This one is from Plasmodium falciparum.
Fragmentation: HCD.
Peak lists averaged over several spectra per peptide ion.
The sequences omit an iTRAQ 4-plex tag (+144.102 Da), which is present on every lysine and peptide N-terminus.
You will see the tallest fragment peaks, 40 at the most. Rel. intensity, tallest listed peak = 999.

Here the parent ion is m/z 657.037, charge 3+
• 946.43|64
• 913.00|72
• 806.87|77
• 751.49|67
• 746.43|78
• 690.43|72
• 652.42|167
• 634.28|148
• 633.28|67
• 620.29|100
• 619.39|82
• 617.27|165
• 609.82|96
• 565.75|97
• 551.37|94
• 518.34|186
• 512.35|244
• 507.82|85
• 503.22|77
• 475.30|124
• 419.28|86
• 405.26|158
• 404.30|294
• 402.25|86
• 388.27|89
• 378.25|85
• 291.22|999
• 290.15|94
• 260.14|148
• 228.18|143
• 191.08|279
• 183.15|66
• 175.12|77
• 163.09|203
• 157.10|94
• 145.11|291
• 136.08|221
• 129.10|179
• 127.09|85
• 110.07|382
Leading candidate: DENNLTDKVTFLK [99%]
Modified residues: only the fixed ones
Monoisotopic mass: 1968.0893 Da
Explained intensity: 44%
Stretches of unproven order: E2-N3, L5-D7
Peak assignments:
* 145.11 = whole tag
* 260.14 = b1
* 291.22 = y1
* 404.30 = y2
* 503.22 = b3
* 512.35 = y6++
* 551.37 = y3
* 609.82 = b8++
* 617.27 = b4
* 652.42 = y4
* 751.49 = y5
* 946.43 = b7